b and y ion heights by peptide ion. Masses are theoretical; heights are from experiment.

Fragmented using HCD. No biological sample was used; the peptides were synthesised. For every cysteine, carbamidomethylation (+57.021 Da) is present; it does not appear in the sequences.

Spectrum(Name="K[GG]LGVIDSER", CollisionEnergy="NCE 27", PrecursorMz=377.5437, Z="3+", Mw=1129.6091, peaks=[(175.119, 12, "y1+"), (304.162, 5, "y2+"), (310.156, 5, "y5++"), (356.229, 9, "b2+"), (391.194, 43, "y3+"), (413.251, 32, "b3+"), (506.221, 100, "y4+"), (512.319, 46, "b4+"), (619.305, 38, "y5+"), (625.403, 2, "b5+"), (718.373, 2, "y6+"), (775.394, 4, "y7+")])

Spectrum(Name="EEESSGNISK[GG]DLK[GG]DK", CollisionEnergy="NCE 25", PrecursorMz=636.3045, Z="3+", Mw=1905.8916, peaks=[(147.113, 4, "y1+"), (259.092, 14, "b2+"), (262.140, 10, "y2+"), (388.135, 2, "b3+"), (487.767, 15, "y6++"), (504.278, 19, "y3+"), (531.283, 30, "y7++"), (587.825, 14, "y8++"), (617.362, 11, "y4+"), (644.846, 10, "y9++"), (673.357, 48, "y10++"), (716.873, 70, "y11++"), (732.389, 29, "y5+"), (733.263, 2, "b7+"), (760.389, 100, "y12++"), (824.910, 63, "y13++"), (889.432, 4, "y14++"), (974.527, 7, "y6+"), (1061.559, 20, "y7+"), (1174.643, 2, "y8+")])

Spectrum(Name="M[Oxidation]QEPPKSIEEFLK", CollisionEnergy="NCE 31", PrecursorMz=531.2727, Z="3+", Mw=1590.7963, peaks=[(147.113, 20, "y1+"), (260.197, 8, "y2+"), (276.101, 17, "b2+"), (364.176, 1, "b6++"), (389.721, 1, "y6++"), (405.144, 14, "b3+"), (407.265, 7, "y3+"), (407.692, 1, "b7++"), (433.237, 1, "y7++"), (497.284, 3, "y8++"), (502.197, 5, "b4+"), (536.308, 8, "y4+"), (545.811, 16, "y9++"), (594.337, 100, "y10++"), (599.249, 1, "b5+"), (658.858, 8, "y11++"), (665.350, 21, "y5+"), (722.888, 4, "y12++"), (778.435, 9, "y6+"), (814.376, 1, "b7+"), (865.467, 26, "y7+"), (993.562, 3, "y8+"), (1090.614, 6, "y9+"), (1185.546, 1, "b10+"), (1187.667, 2, "y10+")])

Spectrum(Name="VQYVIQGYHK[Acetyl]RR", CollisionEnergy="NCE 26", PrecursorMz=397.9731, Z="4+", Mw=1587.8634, peaks=[(175.119, 7, "y1+"), (228.134, 31, "b2+"), (319.696, 5, "y4++"), (391.198, 45, "b3+"), (400.232, 1, "y9+++"), (401.228, 3, "y5++"), (429.738, 84, "y6++"), (490.266, 19, "b4+"), (493.768, 100, "y7++"), (550.310, 53, "y8++"), (599.844, 17, "y9++"), (603.350, 1, "b5+"), (681.375, 1, "y10++")])

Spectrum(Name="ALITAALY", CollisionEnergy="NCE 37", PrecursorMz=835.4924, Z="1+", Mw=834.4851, peaks=[(182.081, 12, "y1+"), (185.128, 100, "b2+"), (295.165, 23, "y2+"), (298.213, 28, "b3+"), (366.202, 2, "y3+"), (399.260, 30, "b4+"), (470.297, 27, "b5+"), (541.334, 14, "b6+")])

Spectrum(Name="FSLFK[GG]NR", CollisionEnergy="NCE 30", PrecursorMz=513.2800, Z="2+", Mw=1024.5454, peaks=[(175.119, 6, "y1+"), (235.108, 29, "b2+"), (289.162, 14, "y2+"), (339.688, 11, "y4++"), (348.192, 4, "b3+"), (396.230, 19, "y5++"), (439.746, 6, "y6++"), (495.260, 1, "b4+"), (531.300, 51, "y3+"), (678.368, 100, "y4+"), (737.398, 2, "b5+"), (791.452, 62, "y5+"), (878.484, 46, "y6+")])

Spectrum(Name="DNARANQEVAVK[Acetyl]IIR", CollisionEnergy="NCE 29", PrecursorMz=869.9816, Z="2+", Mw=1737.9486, peaks=[(175.119, 16, "y1+"), (230.077, 4, "b2+"), (401.287, 1, "y3+"), (457.215, 5, "b4+"), (535.255, 2, "b10++"), (571.393, 4, "y4+"), (642.295, 2, "b6+"), (669.842, 2, "b12++"), (741.498, 7, "y6+"), (755.447, 2, "y13++"), (812.468, 100, "y14++"), (840.567, 8, "y7+"), (899.397, 8, "b8+"), (969.609, 5, "y8+"), (998.465, 4, "b9+"), (1069.502, 4, "b10+"), (1097.668, 4, "y9+"), (1168.571, 7, "b11+"), (1211.711, 6, "y10+"), (1282.748, 9, "y11+"), (1338.676, 2, "b12+"), (1451.760, 2, "b13+"), (1564.844, 6, "b14+")])

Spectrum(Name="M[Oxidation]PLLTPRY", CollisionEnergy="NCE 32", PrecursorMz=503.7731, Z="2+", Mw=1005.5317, peaks=[(182.081, 2, "y1+"), (245.095, 24, "b2+"), (338.182, 2, "y2+"), (358.180, 28, "b3+"), (381.729, 2, "y6++"), (413.236, 6, "b7++"), (430.255, 17, "y7++"), (435.235, 51, "y3+"), (471.264, 4, "b4+"), (536.283, 61, "y4+"), (572.311, 1, "b5+"), (649.367, 100, "y5+"), (762.451, 51, "y6+"), (859.504, 38, "y7+")])

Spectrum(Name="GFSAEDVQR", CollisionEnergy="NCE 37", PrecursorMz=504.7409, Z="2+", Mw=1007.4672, peaks=[(175.119, 37, "y1+"), (205.097, 40, "b2+"), (292.129, 12, "b3+"), (303.178, 15, "y2+"), (402.246, 68, "y3+"), (517.273, 52, "y4+"), (646.315, 60, "y5+"), (717.353, 43, "y6+"), (804.385, 100, "y7+")])

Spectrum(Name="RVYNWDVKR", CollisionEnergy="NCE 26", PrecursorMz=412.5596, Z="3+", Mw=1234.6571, peaks=[(175.119, 21, "y1+"), (201.645, 71, "y3++"), (256.177, 15, "b2+"), (259.158, 9, "y4++"), (303.214, 37, "y2+"), (352.198, 15, "y5++"), (360.185, 4, "b5++"), (402.282, 68, "y3+"), (417.698, 2, "b6++"), (419.240, 35, "b3+"), (490.751, 2, "y7++"), (517.309, 96, "y4+"), (533.283, 100, "b4+"), (540.285, 5, "y8++"), (703.389, 13, "y5+"), (719.362, 6, "b5+"), (834.389, 31, "b6+"), (980.495, 1, "y7+")])

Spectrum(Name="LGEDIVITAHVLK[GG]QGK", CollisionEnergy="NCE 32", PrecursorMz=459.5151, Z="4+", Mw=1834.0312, peaks=[(147.113, 11, "y1+"), (171.113, 12, "b2+"), (204.134, 15, "y2+"), (300.155, 14, "b3+"), (332.193, 14, "y3+"), (415.182, 79, "b4+"), (462.275, 69, "y7++"), (497.793, 33, "y8++"), (528.266, 35, "b5+"), (548.317, 95, "y9++"), (574.331, 27, "y4+"), (604.859, 100, "y10++"), (627.335, 9, "b6+"), (654.393, 14, "y11++"), (687.415, 50, "y5+"), (710.935, 1, "y12++"), (768.449, 4, "y13++"), (786.483, 41, "y6+"), (923.542, 16, "y7+"), (994.579, 9, "y8+"), (1095.627, 5, "y9+")])